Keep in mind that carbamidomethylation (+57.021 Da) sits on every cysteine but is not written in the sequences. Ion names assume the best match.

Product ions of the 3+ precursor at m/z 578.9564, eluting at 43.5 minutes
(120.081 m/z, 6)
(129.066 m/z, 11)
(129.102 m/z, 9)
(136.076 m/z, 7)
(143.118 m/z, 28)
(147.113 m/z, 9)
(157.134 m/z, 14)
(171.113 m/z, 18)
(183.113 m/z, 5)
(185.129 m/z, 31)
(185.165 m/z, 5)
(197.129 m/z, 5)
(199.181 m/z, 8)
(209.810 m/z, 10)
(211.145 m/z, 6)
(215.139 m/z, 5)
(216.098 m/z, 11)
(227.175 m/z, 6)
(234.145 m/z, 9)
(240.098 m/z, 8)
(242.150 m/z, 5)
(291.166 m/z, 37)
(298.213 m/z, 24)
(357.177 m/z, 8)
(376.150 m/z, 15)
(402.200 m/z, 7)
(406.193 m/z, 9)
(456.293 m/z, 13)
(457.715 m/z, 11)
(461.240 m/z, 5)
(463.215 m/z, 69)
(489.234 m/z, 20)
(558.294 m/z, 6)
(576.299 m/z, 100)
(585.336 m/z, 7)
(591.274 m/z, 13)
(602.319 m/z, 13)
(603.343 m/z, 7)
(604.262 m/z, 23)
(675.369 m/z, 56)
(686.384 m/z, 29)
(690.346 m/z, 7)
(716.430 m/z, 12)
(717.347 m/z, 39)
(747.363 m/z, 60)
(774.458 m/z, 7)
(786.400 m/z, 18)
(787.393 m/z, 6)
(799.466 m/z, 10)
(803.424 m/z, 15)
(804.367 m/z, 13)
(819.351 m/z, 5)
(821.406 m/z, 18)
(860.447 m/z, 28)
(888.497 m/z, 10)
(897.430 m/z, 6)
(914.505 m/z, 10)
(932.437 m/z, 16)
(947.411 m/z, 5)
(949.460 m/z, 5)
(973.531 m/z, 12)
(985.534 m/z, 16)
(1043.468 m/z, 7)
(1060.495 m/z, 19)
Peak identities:
* 576.299 = y6
* 463.215 = y5
* 675.369 = y7
* 717.347 = b6
* 291.166 = y3
* 143.118 = internal LG-CO
* 604.262 = internal PYDLD
* 489.234 = b4
* 1060.495 = b9
* 171.113 = internal LG
* 786.400 = y8-NH3
* 932.437 = b8
* 803.424 = y8
* 376.150 = internal PYD
* 602.319 = b5
* 216.098 = internal SQ
* 406.193 = y4
* 129.102 = y1-H2O
* 147.113 = y1
* 234.145 = y2
* 1043.468 = b9-NH3
* 136.076 = immonium Y
* 211.145 = b2
* 558.294 = y6-H2O
* 461.240 = a4
Assignment: IPYDLDSQQVLGDGSK
Confidence: 0.99
Formula: C75H119N19O28
Precursor mass error: +0.1 ppm
Cleavages seen: 12 of 15
From protein: Cytochrome f (petA, P26287)
Location: 96-111
Measured neutral mass: 1733.847 Da
Residues whose order the peaks leave open: I1-P2, Y3-D4, S7-Q8
Probably co-isolated: ALLLGVTDEAR [z=2] - b2 185.129, b3 298.213, y5 591.274, y6 690.346, y7 747.363, y8 860.447, y9 973.531

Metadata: The specimen is from Synechocystis sp. PCC 6803 substr. GT-I. The sample: strain: PCC 6803 substrain GT-I; material: cells; medium: BG-11; setting: turbidostat photobioreactor, artificial day-night light regime, 7% CO2. Peptides were generated by digestion with trypsin. Data were collected with HCD fragmentation on Q Exactive HF.